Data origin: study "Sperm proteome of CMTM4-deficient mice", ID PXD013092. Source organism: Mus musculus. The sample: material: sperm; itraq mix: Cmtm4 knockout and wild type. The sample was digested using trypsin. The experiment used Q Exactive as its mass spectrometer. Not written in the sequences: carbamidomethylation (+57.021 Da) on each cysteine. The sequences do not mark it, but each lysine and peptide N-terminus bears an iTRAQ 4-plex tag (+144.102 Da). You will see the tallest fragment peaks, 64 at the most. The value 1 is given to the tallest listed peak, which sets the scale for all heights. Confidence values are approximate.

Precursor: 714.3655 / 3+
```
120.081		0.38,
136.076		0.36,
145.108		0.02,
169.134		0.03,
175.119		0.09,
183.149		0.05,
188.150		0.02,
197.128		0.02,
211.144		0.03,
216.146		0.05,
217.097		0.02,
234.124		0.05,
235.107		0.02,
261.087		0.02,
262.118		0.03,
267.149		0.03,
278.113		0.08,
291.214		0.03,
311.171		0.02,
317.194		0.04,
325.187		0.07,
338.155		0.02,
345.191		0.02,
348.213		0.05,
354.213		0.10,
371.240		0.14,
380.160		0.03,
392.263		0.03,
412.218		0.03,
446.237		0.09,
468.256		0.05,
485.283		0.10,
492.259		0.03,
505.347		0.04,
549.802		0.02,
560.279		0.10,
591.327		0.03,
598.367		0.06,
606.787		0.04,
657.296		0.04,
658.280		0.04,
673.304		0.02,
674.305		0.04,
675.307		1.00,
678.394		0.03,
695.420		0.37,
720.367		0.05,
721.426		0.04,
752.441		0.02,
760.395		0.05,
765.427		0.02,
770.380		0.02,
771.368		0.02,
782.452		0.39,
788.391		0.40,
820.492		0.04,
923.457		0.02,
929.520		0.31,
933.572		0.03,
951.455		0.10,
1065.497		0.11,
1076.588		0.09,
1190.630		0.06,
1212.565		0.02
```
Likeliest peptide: ATENDIYNFFSPLNPVR [very high]
Chemical formula: C95[13C]3H145N24[15N]O29 | Calculated mass: 2140.0711 Da | Error: +1.7 ppm | Explained intensity: 90% | Backbone bonds with an ion: 15 of 16 | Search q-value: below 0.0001 | Neutral mass: 2140.075 Da
Matched peaks:
```
120.081		0.38 <immonium F>,
136.076		0.36 <immonium Y>,
145.108		0.02 <whole tag>,
169.134		0.03 <int(PV-CO)>,
175.119		0.09 <y1>,
183.149		0.05 <int(PL-CO)>,
188.150		0.02 <a1>,
197.128		0.02 <int(PV)>,
211.144		0.03 <int(PL)>,
216.146		0.05 <b1>,
217.097		0.02 <int(FS-H2O)>,
234.124		0.05 <int(NF-CO)>,
235.107		0.02 <int(FS)>,
261.087		0.02 <none>,
262.118		0.03 <int(NF)>,
267.149		0.03 <none>,
278.113		0.08 <int(YN)>,
291.214		0.03 <none>,
311.171		0.02 <int(NPV)>,
317.194		0.04 <b2>,
325.187		0.07 <int(PLN)>,
338.155		0.02 <none>,
345.191		0.02 <none>,
348.213		0.05 <y6^2>,
354.213		0.10 <y3-NH3>,
371.240		0.14 <y3>,
380.160		0.03 <none>,
392.263		0.03 <none>,
412.218		0.03 <int(SPLN)>,
446.237		0.09 <b3>,
468.256		0.05 <y4-NH3>,
485.283		0.10 <y4>,
492.259		0.03 <none>,
505.347		0.04 <none>,
549.802		0.02 <none>,
560.279		0.10 <b4>,
591.327		0.03 <none>,
598.367		0.06 <y5>,
606.787		0.04 <none>,
657.296		0.04 <b5-H2O>,
658.280		0.04 <b5-NH3>,
673.304		0.02 <none>,
674.305		0.04 <none>,
675.307		1.00 <b5>,
678.394		0.03 <y6-NH3>,
695.420		0.37 <y6>,
720.367		0.05 <none>,
721.426		0.04 <none>,
752.441		0.02 <none>,
760.395		0.05 <a6>,
765.427		0.02 <y7-NH3>,
770.380		0.02 <b6-H2O>,
771.368		0.02 <b6-NH3>,
782.452		0.39 <y7>,
788.391		0.40 <b6>,
820.492		0.04 <none>,
923.457		0.02 <a7>,
929.520		0.31 <y8>,
933.572		0.03 <none>,
951.455		0.10 <b7>,
1065.497		0.11 <b8>,
1076.588		0.09 <y9>,
1190.630		0.06 <y10>,
1212.565		0.02 <b9>
```